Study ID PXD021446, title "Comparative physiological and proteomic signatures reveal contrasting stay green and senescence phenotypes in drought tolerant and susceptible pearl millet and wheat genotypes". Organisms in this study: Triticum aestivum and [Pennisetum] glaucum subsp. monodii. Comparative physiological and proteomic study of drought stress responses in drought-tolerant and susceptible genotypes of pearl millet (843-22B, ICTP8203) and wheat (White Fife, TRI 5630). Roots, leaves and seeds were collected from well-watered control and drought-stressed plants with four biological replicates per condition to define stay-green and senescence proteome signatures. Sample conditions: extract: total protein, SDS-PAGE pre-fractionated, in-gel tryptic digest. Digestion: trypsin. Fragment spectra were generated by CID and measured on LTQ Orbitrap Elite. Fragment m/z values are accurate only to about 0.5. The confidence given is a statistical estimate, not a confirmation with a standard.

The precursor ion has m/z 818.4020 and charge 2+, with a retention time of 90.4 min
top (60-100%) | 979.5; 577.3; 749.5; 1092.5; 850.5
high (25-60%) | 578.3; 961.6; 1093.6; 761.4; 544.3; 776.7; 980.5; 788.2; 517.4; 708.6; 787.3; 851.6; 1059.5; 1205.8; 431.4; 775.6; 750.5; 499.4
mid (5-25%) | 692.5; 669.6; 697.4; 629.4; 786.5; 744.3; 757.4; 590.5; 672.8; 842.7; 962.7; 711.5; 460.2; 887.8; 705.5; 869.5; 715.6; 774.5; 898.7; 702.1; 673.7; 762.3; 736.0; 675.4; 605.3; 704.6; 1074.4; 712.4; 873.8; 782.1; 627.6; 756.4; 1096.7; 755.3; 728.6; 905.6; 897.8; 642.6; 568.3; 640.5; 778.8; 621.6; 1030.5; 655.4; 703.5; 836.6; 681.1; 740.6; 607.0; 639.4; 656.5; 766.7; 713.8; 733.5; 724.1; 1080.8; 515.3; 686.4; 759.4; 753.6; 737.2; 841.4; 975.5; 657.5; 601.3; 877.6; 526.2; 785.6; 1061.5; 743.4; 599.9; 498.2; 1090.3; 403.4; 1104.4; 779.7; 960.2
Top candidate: LGMEIIETGDPDAFK (confident, 99%)
Modifications: none
Share of listed intensity explained: 37%
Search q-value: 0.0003
Residues the ladder does not order: L1-E4, P11-K15
Explained peaks: 403.4: a4 | 431.4: b4 | 544.3: b5 | 577.3: y5 | 578.3: y5 isotope | 629.4: a6 | 639.4: b6-H2O | 692.5: y6 | 749.5: y7 | 750.5: y7 isotope | 786.5: b7 | 850.5: y8 | 851.6: y8 isotope | 869.5: b8-H2O | 979.5: y9 | 980.5: y9 isotope | 1059.5: b10 | 1092.5: y10 | 1093.6: y10 isotope | 1205.8: y11